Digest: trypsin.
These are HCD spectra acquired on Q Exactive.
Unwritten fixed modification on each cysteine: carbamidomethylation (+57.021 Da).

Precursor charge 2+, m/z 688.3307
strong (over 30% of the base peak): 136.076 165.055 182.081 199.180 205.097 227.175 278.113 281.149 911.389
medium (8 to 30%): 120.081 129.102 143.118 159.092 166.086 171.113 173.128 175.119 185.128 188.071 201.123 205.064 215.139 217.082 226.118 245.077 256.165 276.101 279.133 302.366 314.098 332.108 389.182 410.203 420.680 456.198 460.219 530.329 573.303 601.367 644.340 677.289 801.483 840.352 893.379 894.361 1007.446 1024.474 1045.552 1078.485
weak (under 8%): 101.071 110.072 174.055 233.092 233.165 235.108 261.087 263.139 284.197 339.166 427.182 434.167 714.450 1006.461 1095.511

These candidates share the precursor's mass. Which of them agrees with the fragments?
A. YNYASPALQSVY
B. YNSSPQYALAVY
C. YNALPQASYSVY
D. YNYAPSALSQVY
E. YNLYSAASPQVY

B

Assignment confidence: 0.99
Identified fragments: 182.081 y1; 281.149 y2; 278.113 b2; 677.289 b6; 840.352 b7; 911.389 b8; 1024.474 b9; 1095.511 b10; 263.139 y2-H2O; 261.087 b2-NH3; 434.167 b4-H2O; 893.379 b8-H2O; 894.361 b8-NH3; 1006.461 b9-H2O; 1007.446 b9-NH3; 1078.485 b10-NH3; 256.165 int ALA; 284.197 int LAV; 389.182 int PQY; 460.219 int PQYA; 573.303 int PQYAL; 644.340 int PQYALA; 101.071 Imm-Q; 136.076 Imm-Y